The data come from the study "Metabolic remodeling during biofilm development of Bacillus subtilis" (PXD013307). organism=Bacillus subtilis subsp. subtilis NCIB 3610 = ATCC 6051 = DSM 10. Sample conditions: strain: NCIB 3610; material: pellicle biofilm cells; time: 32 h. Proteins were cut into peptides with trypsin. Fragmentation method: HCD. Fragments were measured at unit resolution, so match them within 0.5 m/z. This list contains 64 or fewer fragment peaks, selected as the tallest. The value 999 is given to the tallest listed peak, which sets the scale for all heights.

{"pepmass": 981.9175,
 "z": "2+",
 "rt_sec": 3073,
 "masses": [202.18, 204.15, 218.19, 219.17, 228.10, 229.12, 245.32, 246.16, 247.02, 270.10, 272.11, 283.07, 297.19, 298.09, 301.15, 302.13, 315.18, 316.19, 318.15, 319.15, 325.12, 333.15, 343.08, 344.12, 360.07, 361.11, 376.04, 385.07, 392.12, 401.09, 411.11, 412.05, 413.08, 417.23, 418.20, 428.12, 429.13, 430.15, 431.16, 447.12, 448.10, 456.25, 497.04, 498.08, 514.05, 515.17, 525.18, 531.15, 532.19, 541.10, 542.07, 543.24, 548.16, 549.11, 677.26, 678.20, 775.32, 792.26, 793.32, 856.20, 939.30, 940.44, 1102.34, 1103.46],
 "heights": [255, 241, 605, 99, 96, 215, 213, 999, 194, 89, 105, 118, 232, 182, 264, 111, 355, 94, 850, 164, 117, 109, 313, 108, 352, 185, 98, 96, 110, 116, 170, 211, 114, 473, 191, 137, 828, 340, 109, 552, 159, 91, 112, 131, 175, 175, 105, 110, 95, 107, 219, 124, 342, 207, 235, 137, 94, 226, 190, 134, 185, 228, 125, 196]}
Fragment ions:
246.16 b2
318.15 y3
429.13 b4-H2O
218.19 a2
447.12 b4
417.23 y4
360.07 b3
548.16 y5
343.08 b3-NH3
301.15 y3-NH3
204.15 y2
677.26 y6
792.26 y7
939.30 y8
448.10 b4+i
678.20 y6+i
1102.34 y9
228.10 b2-H2O
775.32 y7-NH3
Leading candidate: NMNSIADDYFDEMVNGK
Assignment confidence: firm, 99%
Alternatives: none found
PTMs: none
Molecular formula: C82H123N21O31S2
Calculated monoisotopic mass: 1961.8135 Da
Precursor error: +3.5 ppm
Bonds covered: 11 of 16
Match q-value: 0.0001
Organism: Bacillus subtilis
Measured neutral mass: 1961.820 Da
Order not shown by the fragments: N1-M2, I5-D8, G16-K17